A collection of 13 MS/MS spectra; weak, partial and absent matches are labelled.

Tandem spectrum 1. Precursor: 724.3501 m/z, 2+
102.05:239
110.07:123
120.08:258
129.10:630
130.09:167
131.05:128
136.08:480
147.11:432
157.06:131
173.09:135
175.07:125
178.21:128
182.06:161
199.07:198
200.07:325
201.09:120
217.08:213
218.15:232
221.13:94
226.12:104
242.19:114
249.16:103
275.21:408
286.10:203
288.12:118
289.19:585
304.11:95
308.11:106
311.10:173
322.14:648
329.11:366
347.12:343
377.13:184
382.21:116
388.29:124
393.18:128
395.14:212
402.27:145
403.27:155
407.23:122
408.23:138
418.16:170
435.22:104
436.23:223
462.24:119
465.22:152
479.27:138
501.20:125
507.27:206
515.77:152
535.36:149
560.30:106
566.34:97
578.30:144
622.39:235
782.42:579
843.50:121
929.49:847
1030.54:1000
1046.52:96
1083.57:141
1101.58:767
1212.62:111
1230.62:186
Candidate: (ac)-SSEATFC(cam)SFLKK selected as M+1 (secure, 99%)
Fragment annotation:
* 147.11 = y1 +K
* 275.21 = y2 +K
* 388.29 = y3 +L
* 535.36 = y4 +F
* 622.39 = y5 +S
* 782.42 = y6 +C(cam)
* 929.49 = y7 +F
* 1030.54 = y8 +T
* 515.77 = y8++
* 1101.58 = y9 +A
* 1230.62 = y10 +E
* 217.08 = b2 +(ac)-SS
* 129.10 = y1-H2O
* 130.09 = y1-NH3
* 507.27 = y8-NH3++
* 1083.57 = y9-H2O
* 1212.62 = y10-H2O
* 199.07 = b2-H2O
* 102.05 = a1
* 173.09 = int(AT)
* 201.09 = int(EA)
* 242.19 = int(LK)
* 288.12 = int(SEA)
* 308.11 = int(FC(cam))
* 377.13 = int(FC(cam)S-H2O)
* 395.14 = int(FC(cam)S)
* 120.08 = imm. F

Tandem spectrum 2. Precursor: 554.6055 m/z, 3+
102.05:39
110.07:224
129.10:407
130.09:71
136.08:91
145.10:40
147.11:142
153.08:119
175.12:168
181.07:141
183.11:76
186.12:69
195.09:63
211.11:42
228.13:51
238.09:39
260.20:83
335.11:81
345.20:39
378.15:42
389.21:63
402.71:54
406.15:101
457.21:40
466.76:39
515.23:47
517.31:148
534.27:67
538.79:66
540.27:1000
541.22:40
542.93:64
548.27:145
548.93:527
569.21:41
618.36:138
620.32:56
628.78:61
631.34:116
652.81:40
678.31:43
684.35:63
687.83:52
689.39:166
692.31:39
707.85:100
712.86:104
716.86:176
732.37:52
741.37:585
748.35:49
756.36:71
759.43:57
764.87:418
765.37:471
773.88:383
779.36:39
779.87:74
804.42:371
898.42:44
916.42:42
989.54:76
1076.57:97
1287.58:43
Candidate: (ac)-HGGGAYSGKDATKVDR selected as M+1 (secure, 99%)
Fragment annotation:
* 175.12 = y1 +R
* 389.21 = y3 +VD
* 517.31 = y4 +K
* 618.36 = y5 +T
* 689.39 = y6 +A
* 345.20 = y6++
* 804.42 = y7 +D
* 402.71 = y7++
* 466.76 = y8++ +K
* 989.54 = y9 +G
* 1076.57 = y10 +S
* 538.79 = y10++
* 620.32 = y11++ +Y
* 684.35 = y13++ +GA
* 712.86 = y14++ +G
* 741.37 = y15++ +G
* 732.37 = y15-H2O++
* 548.27 = parent-H2O+++
* 110.07 = imm. H
* 136.08 = imm. Y

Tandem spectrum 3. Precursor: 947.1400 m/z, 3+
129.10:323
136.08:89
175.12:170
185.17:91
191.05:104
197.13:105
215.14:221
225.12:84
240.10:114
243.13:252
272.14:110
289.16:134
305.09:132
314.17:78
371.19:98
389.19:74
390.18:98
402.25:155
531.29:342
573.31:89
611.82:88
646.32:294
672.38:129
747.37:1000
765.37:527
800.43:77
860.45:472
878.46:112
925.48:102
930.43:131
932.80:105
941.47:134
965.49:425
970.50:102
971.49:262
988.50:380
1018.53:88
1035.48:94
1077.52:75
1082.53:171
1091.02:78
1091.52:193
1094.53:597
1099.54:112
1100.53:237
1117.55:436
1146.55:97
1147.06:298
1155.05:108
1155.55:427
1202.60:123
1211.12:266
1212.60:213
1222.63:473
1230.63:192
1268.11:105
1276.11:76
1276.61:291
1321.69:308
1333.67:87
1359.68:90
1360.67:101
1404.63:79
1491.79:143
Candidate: unknown

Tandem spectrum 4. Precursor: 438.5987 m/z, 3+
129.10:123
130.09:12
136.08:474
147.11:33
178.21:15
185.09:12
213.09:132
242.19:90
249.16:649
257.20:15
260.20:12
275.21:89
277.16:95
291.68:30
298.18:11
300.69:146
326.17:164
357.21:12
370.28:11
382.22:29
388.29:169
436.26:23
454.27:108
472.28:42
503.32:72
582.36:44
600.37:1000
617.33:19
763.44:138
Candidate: no peptide assigned

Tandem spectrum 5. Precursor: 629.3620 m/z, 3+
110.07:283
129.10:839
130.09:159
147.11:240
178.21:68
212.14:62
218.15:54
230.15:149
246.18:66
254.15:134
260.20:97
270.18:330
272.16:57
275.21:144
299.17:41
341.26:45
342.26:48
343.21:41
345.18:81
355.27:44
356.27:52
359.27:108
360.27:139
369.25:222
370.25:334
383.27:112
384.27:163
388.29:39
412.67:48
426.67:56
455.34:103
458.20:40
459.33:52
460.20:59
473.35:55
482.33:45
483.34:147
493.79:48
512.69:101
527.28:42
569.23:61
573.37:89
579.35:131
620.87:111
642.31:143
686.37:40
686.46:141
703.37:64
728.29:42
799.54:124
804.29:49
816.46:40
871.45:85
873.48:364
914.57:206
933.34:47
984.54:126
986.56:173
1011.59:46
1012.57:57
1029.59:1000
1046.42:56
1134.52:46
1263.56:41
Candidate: no reliable match

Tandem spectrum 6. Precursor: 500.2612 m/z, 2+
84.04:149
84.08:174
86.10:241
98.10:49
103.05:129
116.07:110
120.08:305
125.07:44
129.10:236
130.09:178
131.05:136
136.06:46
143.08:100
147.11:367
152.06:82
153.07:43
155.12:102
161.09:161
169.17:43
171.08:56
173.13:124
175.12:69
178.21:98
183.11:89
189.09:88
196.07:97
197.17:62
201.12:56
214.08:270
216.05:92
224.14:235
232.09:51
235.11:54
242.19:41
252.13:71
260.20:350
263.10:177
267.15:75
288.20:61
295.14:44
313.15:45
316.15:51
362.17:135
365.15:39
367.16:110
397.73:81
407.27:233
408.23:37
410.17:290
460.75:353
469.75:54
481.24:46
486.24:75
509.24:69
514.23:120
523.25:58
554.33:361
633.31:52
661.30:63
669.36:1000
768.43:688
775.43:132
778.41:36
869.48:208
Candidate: (ac)-STVDFFLK selected as M+1 (probable, 90%)
Fragment annotation:
* 147.11 = y1 +K
* 260.20 = y2 +L
* 407.27 = y3 +F
* 554.33 = y4 +F
* 669.36 = y5 +D
* 768.43 = y6 +V
* 869.48 = y7 +T
* 129.10 = y1-H2O
* 130.09 = y1-NH3
* 242.19 = y2-H2O
* 173.13 = int(TV-CO)
* 183.11 = int(TV-H2O)
* 201.12 = int(TV)
* 235.11 = int(DF-CO)
* 263.10 = int(DF)
* 267.15 = int(FF-CO)
* 295.14 = int(FF)
* 316.15 = int(TVD)
* 362.17 = int(VDF)
* 408.23 = int(FFL)
* 410.17 = int(DFF)
* 509.24 = int(VDFF)
* 523.25 = int(DFFL)
* 84.08 = imm. K-NH3
* 86.10 = imm. L/I
* 120.08 = imm. F

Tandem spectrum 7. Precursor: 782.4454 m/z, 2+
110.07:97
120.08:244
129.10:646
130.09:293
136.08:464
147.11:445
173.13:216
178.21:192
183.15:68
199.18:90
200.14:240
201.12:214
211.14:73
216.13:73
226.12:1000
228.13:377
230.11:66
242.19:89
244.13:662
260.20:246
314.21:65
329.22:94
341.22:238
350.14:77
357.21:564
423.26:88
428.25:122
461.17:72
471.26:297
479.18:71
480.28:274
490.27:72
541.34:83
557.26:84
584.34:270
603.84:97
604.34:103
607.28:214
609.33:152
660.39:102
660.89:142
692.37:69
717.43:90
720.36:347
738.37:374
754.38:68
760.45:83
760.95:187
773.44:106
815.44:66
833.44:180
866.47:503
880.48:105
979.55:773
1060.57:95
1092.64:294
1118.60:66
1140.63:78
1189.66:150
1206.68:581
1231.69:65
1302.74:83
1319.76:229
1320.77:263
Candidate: not identified

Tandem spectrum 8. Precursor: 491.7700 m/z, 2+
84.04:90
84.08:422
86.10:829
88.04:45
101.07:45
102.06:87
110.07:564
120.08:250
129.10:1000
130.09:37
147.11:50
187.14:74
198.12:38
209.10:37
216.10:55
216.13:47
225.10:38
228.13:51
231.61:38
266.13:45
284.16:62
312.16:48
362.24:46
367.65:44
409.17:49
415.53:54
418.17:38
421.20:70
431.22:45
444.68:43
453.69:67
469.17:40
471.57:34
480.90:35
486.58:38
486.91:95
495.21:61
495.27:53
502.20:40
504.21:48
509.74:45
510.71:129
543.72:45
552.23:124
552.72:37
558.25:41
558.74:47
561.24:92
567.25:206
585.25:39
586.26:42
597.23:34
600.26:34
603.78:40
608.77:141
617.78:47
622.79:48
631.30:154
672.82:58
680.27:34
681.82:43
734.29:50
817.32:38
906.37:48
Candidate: no reliable match

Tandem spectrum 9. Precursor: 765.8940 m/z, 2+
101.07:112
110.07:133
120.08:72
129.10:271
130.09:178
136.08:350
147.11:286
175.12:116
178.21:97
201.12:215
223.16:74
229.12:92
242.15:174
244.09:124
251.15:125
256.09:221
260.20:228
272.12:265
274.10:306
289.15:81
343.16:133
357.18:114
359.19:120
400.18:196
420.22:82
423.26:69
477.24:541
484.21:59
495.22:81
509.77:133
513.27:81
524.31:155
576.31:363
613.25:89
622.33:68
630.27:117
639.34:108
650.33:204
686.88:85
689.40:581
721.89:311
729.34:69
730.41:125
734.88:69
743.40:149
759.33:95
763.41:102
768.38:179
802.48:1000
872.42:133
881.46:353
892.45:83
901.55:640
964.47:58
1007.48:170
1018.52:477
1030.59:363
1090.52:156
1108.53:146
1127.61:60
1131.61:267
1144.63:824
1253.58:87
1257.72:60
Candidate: (ac)-DIQ(deam)LHLEDTYLK (probable, 90%)
Fragment annotation:
* 147.11 = y1 +K
* 260.20 = y2 +L
* 423.26 = y3 +Y
* 524.31 = y4 +T
* 639.34 = y5 +D
* 768.38 = y6 +E
* 881.46 = y7 +L
* 1018.52 = y8 +H
* 509.77 = y8++
* 1131.61 = y9 +L
* 892.45 = b7
* 1007.48 = b8 +D
* 1108.53 = b9 +T
* 129.10 = y1-H2O
* 130.09 = y1-NH3
* 1090.52 = b9-H2O
* 1253.58 = b10-H2O
* 495.22 = int(HLED)
* 110.07 = imm. H
* 136.08 = imm. Y

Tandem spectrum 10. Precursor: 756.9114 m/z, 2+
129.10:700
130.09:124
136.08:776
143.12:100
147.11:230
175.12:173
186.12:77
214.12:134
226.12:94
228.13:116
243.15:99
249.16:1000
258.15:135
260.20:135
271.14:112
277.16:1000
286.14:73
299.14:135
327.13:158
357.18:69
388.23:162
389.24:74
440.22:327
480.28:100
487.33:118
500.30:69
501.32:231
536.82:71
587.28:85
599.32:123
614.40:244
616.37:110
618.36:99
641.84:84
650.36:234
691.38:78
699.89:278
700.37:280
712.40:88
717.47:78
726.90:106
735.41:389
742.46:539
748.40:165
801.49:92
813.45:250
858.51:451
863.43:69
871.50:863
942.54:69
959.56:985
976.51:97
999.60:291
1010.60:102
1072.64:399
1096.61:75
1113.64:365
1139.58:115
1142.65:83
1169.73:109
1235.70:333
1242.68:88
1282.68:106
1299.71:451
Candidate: (ac)-AVGENKEQILNVR selected as M+1 (secure, 99%)
Fragment annotation:
* 175.12 = y1 +R
* 388.23 = y3 +NV
* 501.32 = y4 +L
* 614.40 = y5 +I
* 742.46 = y6 +Q
* 871.50 = y7 +E
* 999.60 = y8 +K
* 500.30 = y8++
* 1113.64 = y9 +N
* 1242.68 = y10 +E
* 1299.71 = y11 +G
* 650.36 = y11++
* 699.89 = y12++ +V
* 1096.61 = y9-NH3
* 1282.68 = y11-NH3
* 641.84 = y11-NH3++
* 691.38 = y12-NH3++
* 286.14 = int(VGE)
* 389.24 = y3 isotope

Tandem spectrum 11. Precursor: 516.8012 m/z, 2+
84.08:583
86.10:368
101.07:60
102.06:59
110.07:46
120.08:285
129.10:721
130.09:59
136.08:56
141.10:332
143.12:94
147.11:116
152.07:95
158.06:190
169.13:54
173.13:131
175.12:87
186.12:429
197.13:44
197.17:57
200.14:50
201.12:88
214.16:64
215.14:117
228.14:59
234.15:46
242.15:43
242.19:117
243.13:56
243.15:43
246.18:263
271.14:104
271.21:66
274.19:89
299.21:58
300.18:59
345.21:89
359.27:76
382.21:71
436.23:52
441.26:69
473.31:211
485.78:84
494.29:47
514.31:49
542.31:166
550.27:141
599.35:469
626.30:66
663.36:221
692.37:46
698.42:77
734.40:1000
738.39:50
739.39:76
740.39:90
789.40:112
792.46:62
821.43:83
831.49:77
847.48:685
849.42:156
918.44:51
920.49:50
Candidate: unknown

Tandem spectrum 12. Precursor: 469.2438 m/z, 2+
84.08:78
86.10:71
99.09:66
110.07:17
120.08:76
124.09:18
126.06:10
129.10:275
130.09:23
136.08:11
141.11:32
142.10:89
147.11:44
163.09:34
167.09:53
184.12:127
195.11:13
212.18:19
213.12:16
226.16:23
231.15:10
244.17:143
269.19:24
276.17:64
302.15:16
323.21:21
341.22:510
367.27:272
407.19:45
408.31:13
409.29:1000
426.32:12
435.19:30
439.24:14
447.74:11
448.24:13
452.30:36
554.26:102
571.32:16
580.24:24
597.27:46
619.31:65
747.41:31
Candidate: (ac)-FKYDPPK selected as M+1 (probable, 90%)
Fragment annotation:
* 147.11 = y1 +K
* 244.17 = y2 +P
* 341.22 = y3 +P
* 619.31 = y5 +YD
* 747.41 = y6 +K
* 129.10 = y1-H2O
* 130.09 = y1-NH3
* 226.16 = y2-H2O
* 323.21 = y3-H2O
* 407.19 = int(KYD)
* 84.08 = imm. K-NH3
* 120.08 = imm. F
* 136.08 = imm. Y

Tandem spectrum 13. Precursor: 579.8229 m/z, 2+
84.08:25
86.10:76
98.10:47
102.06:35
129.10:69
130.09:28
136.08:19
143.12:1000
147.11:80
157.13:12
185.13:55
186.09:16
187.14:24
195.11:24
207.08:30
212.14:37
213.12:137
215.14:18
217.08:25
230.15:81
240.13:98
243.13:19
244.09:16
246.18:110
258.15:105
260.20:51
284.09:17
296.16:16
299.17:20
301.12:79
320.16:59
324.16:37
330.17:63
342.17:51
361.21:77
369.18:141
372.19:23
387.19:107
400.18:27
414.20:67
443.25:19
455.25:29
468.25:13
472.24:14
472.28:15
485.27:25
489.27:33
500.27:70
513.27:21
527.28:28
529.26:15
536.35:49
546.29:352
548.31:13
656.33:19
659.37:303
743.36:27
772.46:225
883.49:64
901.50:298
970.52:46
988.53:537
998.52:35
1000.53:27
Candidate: unknown

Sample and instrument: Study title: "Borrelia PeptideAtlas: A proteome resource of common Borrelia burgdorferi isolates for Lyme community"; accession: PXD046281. Material from Borreliella burgdorferi was analysed. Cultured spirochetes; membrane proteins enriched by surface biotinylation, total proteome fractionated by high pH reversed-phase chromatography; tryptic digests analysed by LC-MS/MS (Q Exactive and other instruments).